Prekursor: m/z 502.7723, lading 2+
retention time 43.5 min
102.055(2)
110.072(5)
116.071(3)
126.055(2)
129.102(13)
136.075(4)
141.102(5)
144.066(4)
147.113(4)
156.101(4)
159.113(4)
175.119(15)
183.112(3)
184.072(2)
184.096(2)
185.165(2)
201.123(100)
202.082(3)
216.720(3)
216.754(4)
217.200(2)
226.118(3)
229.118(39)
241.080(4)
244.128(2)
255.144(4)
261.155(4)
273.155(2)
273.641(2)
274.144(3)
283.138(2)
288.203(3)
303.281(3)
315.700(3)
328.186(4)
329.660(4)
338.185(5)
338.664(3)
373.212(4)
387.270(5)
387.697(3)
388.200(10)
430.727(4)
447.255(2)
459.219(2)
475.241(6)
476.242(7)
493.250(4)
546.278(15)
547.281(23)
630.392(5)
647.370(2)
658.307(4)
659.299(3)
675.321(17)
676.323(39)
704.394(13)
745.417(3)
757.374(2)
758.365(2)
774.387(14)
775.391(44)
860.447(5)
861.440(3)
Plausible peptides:
1. GGSVGSLSVNK (confidence 0.90)
Modifications: none; Molecular formula: C41H73N13O16; Theoretical neutral mass: 1003.5298 Da; Backbone bonds with an ion: 6 of 10; Taxon: Homo sapiens; Observed mass: 1003.530 Da; Residues whose order the peaks leave open: G1-S3, S6-L7, S8-V9
Ions assigned:
y1-H2O: 129.102
y7: 704.394
y1: 147.113
y2: 261.155
b3: 202.082
y2-NH3: 244.128
y6: 647.370
y4: 447.255
b3-H2O: 184.072
b4-H2O: 283.138
Probably mixed in: DIVEAHYR (2+, m/z 501.75): y1 175.119, b2 229.118, b3 328.186, y3 475.241, y4 546.278, y5 675.321, y6 774.387

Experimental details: Organism(s): Homo sapiens. Experimental condition: material: brain tissue; clinical group: idiopathic Parkinson's disease. Protease used: trypsin. Recorded with HCD fragmentation (instrument: Q Exactive HF).